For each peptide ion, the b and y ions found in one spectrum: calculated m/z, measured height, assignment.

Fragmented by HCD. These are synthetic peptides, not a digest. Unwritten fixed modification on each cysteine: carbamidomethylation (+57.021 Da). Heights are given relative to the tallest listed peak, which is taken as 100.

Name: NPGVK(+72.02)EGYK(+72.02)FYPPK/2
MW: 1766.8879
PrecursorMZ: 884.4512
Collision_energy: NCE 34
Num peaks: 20
147.113 11 y1
212.103 25 b2
244.166 29 y2
269.124 15 b3
341.218 100 y3
368.193 6 b4
504.282 12 y4
568.309 4 b5
651.350 2 y5
754.373 2 b7
827.430 9 y13²⁺
851.466 4 y6
917.436 3 b8
1014.529 3 y7
1071.551 14 y8
1200.594 19 y9
1264.621 2 b10
1400.710 17 y10
1499.778 5 y11
1556.800 4 y12

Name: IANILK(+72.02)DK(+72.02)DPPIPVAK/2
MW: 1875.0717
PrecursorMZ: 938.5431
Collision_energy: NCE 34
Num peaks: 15
147.113 12 y1
185.128 15 b2
218.150 23 y2
299.171 48 b3
317.218 3 y3
412.255 23 b4
414.271 83 y4
525.340 5 b5
624.408 5 y6
721.461 100 y7
725.456 4 b6
836.488 4 y8
1151.631 11 y10
1351.747 9 y11
1464.831 8 y12

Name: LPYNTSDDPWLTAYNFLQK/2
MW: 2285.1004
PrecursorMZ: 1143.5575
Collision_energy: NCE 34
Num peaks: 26
147.113 16 y1
211.144 68 b2
275.171 46 y2
374.207 24 b3
388.255 48 y3
488.250 33 b4
535.324 38 y4
589.298 14 b5
649.367 49 y5
676.330 6 b6
791.357 17 b7
812.430 55 y6
883.467 45 y7
906.384 65 b8
984.515 80 y8
1003.437 8 b9
1097.599 29 y9
1189.516 25 b10
1283.678 16 y10
1302.600 8 b11
1380.731 100 y11
1474.685 7 b13
1495.758 16 y12
1610.785 5 y13
1697.817 13 y14
1798.865 8 y15

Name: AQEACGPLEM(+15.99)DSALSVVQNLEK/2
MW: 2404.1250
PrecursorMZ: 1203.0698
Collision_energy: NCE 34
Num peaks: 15
147.113 11 y1
200.103 100 b2
276.155 26 y2
329.146 71 b3
389.239 21 y3
400.183 14 b4
503.282 42 y4
631.341 56 y5
730.409 86 y6
829.478 23 y7
916.510 42 y8
1029.594 33 y9
1100.631 15 y10
1187.663 36 y11
1302.690 27 y12

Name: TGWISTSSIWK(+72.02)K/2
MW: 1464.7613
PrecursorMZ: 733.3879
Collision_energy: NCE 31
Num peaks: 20
147.113 11 y1
345.156 65 b3
347.229 20 y2
458.240 10 b4
461.256 1 y7²⁺
533.308 21 y3
545.272 1 b5
561.314 1 y9²⁺
646.392 6 y4
654.353 1 y10²⁺
660.335 1 b11²⁺
733.424 100 y5
820.384 1 b8
820.456 11 y6
921.504 15 y7
1008.536 55 y8
1119.547 1 b10
1121.620 20 y9
1307.699 1 y10
1364.721 1 y11